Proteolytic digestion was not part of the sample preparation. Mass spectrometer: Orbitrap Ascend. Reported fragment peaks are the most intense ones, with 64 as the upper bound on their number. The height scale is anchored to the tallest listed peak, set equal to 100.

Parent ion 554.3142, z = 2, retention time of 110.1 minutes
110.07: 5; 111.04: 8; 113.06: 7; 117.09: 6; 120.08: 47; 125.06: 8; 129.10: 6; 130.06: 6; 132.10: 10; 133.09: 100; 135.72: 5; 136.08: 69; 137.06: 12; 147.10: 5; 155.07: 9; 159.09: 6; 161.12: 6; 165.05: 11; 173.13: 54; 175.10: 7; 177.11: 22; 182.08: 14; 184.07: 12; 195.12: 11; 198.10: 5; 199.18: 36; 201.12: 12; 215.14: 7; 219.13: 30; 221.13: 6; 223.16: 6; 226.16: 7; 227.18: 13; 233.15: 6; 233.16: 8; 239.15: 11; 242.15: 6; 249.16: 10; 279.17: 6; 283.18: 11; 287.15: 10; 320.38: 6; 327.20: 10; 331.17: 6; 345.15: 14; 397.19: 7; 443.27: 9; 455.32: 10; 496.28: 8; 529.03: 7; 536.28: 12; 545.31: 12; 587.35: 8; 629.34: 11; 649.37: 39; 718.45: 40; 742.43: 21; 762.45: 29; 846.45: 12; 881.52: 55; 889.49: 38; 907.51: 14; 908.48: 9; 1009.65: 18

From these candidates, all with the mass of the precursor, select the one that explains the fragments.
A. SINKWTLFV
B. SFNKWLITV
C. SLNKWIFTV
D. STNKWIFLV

Option C. Matched b and y ions: 4 for A, 2 for B, 7 for C and 0 for D.

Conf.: probable
What each peak is: 219.13 = y2 +TV, 907.51 = y7, 201.12 = b2 +SL, 443.27 = b4 +NK, 629.34 = b5 +W, 742.43 = b6 +I, 889.49 = b7 +F, 173.13 = a2, 545.31 = p-H2O^2, 120.08 = F immonium, 159.09 = W immonium